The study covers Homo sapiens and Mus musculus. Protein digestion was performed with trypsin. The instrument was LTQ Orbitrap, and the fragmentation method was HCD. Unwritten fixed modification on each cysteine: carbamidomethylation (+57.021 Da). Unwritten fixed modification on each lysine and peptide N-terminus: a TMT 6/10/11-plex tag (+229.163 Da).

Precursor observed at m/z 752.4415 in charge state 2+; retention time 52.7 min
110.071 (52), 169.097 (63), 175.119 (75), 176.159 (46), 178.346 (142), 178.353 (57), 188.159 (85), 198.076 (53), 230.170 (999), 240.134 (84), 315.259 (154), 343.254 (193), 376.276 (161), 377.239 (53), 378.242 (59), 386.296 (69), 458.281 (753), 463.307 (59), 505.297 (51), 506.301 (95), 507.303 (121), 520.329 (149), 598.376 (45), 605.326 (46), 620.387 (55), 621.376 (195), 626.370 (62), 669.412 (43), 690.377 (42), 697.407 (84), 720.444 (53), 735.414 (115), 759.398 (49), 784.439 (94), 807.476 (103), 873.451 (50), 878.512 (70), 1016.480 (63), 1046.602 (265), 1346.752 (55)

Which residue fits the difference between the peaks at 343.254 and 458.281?
The spacing of 115.027 matches aspartate (D), whose residue mass is 115.027.

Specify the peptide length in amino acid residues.
11 residues long.

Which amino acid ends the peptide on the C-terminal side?
Lysine, written K.

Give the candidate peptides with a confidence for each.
{"LDPAASVTGSK": "very high, 99%"}

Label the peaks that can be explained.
{"int PA": 169.097, "tag ion": 230.170, "int PAA": 240.134, "a1": 315.259, "b1": 343.254, "y1": 376.276, "b2": 458.281, "y2": 463.307, "y3": 520.329, "a4": 598.376, "y4": 621.376, "b4": 626.370, "a5": 669.412, "b5": 697.407, "y5": 720.444, "b6": 784.439, "y6": 807.476, "y7": 878.512, "y9": 1046.602}

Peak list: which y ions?
y1, y2, y3, y4, y5, y6, y7 and y9.